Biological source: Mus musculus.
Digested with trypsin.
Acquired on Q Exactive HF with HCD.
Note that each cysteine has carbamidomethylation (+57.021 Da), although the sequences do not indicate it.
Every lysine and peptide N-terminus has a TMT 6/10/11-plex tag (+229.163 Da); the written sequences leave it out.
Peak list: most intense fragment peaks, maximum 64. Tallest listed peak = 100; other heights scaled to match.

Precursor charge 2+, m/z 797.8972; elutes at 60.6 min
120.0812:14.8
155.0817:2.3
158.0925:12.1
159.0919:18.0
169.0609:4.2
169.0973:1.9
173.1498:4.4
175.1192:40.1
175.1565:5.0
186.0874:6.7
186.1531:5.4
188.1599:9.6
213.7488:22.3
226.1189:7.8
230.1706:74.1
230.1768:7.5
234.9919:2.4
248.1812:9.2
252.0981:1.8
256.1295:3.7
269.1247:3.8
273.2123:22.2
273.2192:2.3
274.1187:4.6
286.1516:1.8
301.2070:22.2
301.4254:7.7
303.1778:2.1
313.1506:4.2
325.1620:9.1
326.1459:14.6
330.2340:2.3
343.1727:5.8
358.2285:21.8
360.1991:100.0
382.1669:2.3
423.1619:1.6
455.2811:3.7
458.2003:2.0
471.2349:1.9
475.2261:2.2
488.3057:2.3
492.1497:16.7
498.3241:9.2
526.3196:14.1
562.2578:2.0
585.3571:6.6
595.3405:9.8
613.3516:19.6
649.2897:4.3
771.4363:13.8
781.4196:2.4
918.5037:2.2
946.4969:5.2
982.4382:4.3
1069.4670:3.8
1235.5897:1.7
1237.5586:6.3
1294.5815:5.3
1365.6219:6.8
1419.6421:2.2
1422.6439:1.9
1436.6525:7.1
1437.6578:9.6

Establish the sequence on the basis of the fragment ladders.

The precursor ion (m/z 797.8972, charge 2+) has a neutral mass of 1593.780 Da.

The y-ion series, read from the C-terminus, with a start of 19.018 (water plus a proton):
y1 175.1192: +156.1014 = R
y2 303.1778: +128.0586 = Q
y3 360.1991: +57.0213 = G
y4 475.2261: +115.0270 = D
y5 562.2578: +87.0317 = S
y6 649.2897: +87.0319 = S
y8 982.4382: +333.1485 = a gap (could be F + W, in either order)
y9 1069.4670: +87.0288 = S
y11 1237.5586: +168.0916 = a gap (could be A + P, in either order)
y12 1294.5815: +57.0229 = G
The whole peptide (MH+) lies 300.21 above the last y ion, matching A with the terminal +229.16

b ladder (N-terminus first), start = proton (1.007):
b1 301.2070: +300.1997 = A with the terminal +229.16
b2 358.2285: +57.0215 = G
b3 455.2811: +97.0526 = P
b4 526.3196: +71.0385 = A
b5 613.3516: +87.0320 = S
b7 946.4969: +333.1453 = a gap (could be F + W, in either order)
b ion 1235.5897: +289.0928 = a gap (could be C(+57.02) + E, in either order)
The last b ion falls 341.19 short of MH+ minus water, which corresponds to an unread stretch

The steps fix AGPAS(333.1453 Da)SSDGQR, where a mass stands for residues that they leave open.

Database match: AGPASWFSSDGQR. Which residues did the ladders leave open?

- WF: calculated 333.148, observed 333.1453
Calculated mass 1593.774 Da; observed 1593.780 Da.

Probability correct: 0.99
Explained peaks:
- 175.1192: y1+
- 303.1778: y2+
- 360.1991: y3+
- 475.2261: y4+
- 562.2578: y5+
- 649.2897: y6+
- 982.4382: y8+
- 1069.4670: y9+
- 1237.5586: y11+
- 1294.5815: y12+
- 301.2070: b1+
- 358.2285: b2+
- 455.2811: b3+
- 526.3196: b4+
- 613.3516: b5+
- 946.4969: b7+
- 1235.5897: b10+
- 158.0925: y1-NH3+
- 286.1516: y2-NH3+
- 343.1727: y3-NH3+
- 458.2003: y4-NH3+
- 595.3405: b5-H2O+
- 781.4196: b6-H2O+
- 273.2123: a1+
- 330.2340: a2+
- 498.3241: a4+
- 585.3571: a5+
- 918.5037: a7+
- 155.0817: GP internal
- 169.0973: PA internal
- 186.0874: GQ internal
- 226.1189: GPA internal
- 256.1295: PAS internal
- 274.1187: SW internal
- 313.1506: GPAS internal
- 120.0812: imm F
- 159.0919: imm W
- 230.1706: intact tag